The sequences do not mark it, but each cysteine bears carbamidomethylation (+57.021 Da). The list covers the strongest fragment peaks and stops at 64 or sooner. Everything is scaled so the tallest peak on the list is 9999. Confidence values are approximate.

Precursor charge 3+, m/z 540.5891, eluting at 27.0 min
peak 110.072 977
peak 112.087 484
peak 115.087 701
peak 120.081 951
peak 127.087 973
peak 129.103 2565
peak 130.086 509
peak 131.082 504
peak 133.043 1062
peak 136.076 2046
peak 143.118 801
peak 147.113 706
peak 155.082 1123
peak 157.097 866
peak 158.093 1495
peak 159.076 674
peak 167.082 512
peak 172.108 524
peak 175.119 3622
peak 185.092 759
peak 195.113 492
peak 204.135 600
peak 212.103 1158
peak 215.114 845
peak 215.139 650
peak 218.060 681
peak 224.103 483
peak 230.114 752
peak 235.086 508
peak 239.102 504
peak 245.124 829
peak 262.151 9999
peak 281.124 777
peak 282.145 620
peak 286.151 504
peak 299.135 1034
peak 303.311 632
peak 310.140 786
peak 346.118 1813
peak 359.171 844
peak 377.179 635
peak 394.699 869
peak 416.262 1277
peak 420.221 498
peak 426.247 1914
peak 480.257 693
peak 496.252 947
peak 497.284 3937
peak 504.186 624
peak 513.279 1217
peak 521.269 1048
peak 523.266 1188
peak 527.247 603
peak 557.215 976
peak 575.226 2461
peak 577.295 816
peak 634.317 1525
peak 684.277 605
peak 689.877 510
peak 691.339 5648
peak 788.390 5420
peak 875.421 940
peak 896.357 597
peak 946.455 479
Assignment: CGQSAAVASPGGSIDSR
Posterior probability: 99%
PTMs: only the fixed ones | Precursor mass error: +5.3 ppm | Share of listed intensity explained: 63% | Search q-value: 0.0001 | Residues the ladder does not order: C1-G2, S4-A5, S13-I14
Explained peaks:
112.087	imm(R-NH3)
127.087	int(PG-CO)
131.082	int(SA-CO)
133.043	a1
155.082	int(PG)
157.097	int(SP-CO)
158.093	y1-NH3
159.076	int(SA)
167.082	int(SP-H2O)
175.119	y1
185.092	int(SP)
212.103	int(PGG)
218.060	b2
230.114	int(SAA)
245.124	y2-NH3
262.151	y2
299.135	int(SPGG)
346.118	b3
359.171	y3-H2O
377.179	y3
394.699	y8++
504.186	b5
523.266	y11++
527.247	int(PGGSID)
557.215	b6-H2O
575.226	b6
577.295	y5
634.317	y6
691.339	y7
788.390	y8
875.421	y9
946.455	y10

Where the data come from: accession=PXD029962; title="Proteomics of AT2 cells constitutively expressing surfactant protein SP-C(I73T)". Sample origin: Mus musculus. Experimental condition: strain: C57BL/6J; material: isolated lung alveolar type 2 cells; genotype: Sftpc I73T knock-in (I73T/CreERT). Protein cleavage by trypsin. Tandem mass spectra were obtained on Q Exactive HF by means of HCD fragmentation.